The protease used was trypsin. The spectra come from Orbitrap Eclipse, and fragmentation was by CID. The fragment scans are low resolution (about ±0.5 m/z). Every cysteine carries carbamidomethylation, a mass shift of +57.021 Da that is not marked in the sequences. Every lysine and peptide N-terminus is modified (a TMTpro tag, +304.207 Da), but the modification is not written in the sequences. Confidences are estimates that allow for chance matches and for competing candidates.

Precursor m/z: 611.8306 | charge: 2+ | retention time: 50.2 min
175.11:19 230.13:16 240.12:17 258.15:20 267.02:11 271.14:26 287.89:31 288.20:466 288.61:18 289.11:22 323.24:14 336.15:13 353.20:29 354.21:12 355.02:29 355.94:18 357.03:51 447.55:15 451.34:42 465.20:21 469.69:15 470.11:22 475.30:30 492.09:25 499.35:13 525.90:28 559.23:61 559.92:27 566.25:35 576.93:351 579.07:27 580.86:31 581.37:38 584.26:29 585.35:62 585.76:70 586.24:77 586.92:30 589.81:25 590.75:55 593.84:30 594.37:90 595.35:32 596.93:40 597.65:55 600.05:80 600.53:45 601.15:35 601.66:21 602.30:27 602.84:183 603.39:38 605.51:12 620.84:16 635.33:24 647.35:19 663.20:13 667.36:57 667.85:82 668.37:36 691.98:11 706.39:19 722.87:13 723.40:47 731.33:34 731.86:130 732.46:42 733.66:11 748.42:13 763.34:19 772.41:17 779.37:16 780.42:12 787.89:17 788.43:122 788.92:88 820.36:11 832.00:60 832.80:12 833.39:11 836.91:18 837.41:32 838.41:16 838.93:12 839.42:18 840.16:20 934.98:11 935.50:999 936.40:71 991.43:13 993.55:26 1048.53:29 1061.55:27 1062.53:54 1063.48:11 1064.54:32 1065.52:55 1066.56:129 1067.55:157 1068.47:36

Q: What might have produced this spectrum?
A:
- GLCAGGDIR (confidence 99%)

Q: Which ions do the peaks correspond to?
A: 288.20 (y2); 475.30 (b2); 635.33 (b3); 935.50 (b7); 1048.53 (b8); 271.14 (y2-NH3); 731.33 (y7-NH3); 602.84 (parent-H2O++); 936.40 (b7 isotope)

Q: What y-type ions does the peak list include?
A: y2.

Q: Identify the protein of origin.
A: 3-hydroxyisobutyryl-CoA hydrolase (KY5_7616, A0A291QMC7), residues 66 to 74; number of other genes with the same peptide: 1.

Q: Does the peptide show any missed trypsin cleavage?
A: No site was missed.